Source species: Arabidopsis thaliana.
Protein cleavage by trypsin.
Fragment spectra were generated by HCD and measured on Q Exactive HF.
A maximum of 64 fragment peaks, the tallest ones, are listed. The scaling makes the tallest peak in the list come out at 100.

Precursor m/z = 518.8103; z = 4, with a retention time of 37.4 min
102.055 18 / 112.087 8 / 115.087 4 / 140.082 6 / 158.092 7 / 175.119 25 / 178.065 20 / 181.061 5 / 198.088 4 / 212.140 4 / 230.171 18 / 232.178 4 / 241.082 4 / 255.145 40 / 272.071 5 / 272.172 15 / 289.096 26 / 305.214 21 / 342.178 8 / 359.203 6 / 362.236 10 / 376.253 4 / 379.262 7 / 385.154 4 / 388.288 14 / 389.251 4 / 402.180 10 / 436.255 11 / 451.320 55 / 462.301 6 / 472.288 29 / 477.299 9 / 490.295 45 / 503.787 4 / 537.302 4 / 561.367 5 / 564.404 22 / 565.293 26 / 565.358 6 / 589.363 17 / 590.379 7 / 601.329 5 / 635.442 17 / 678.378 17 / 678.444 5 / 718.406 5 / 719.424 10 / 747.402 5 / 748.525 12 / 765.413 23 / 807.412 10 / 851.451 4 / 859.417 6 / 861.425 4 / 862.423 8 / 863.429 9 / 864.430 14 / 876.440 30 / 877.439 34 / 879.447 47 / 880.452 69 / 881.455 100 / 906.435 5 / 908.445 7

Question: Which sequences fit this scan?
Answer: (+304.21)-GQVEEDK(+304.21)GGIK(+304.21) - very high, 99%

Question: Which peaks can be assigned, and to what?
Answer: y1 (451.320), b2 (490.295), b2-H2O (472.288), y2 (564.404), cleaved tag (305.214), imm E (102.055), b3 (589.363), b1 (362.236), a2 (462.301), y4 (678.444), a3 (561.367), b4 (718.406)

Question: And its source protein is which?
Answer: Monodehydroascorbate reductase 1, peroxisomal (MDAR1, Q9LFA3), residues 270 to 280 (shared; other genes: 1).

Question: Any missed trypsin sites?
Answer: 1 skipped, after K7.

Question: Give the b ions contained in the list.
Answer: b1, b2, b3 and b4.